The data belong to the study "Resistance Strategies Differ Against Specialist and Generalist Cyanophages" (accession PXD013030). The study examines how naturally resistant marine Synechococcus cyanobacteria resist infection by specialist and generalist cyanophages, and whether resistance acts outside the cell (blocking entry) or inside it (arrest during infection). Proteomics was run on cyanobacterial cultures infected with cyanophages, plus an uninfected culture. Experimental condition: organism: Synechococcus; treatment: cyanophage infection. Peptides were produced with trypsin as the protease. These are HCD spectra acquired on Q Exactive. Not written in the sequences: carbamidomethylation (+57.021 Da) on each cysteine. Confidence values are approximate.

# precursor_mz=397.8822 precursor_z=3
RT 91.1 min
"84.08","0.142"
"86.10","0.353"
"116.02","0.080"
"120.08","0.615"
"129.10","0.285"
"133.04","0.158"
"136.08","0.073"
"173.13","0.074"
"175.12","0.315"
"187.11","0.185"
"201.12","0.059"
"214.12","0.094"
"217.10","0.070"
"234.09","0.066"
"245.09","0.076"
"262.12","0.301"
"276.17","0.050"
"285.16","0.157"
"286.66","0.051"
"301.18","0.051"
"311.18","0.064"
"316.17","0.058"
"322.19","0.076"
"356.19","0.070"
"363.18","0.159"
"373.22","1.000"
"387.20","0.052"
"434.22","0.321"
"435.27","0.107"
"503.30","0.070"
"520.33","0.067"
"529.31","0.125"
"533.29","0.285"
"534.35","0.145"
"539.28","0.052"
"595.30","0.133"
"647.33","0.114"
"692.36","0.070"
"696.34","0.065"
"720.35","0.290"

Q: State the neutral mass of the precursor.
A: It is 1190.625 Da, since (m/z − 1.00728) × 3 gives that value.

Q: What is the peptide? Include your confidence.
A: KIGGFCGVPTR, secure

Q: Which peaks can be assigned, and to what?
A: 84.08 (imm. K-NH3), 86.10 (imm. L/I), 120.08 (imm. F), 133.04 (imm. C(cam)), 175.12 (y1+), 187.11 (y3++), 276.17 (y2+), 356.19 (y3-NH3+), 373.22 (y3+), 503.30 (b5+), 529.31 (y5+), 692.36 (a7+), 720.35 (b7+)
Apparently also in the isolation window: FNVAMGR, charge 2, m/z 397.70; its peaks: 262.12 (b2+), 363.18 (y3+), 434.22 (y4+), 533.29 (y5+), 647.33 (y6+)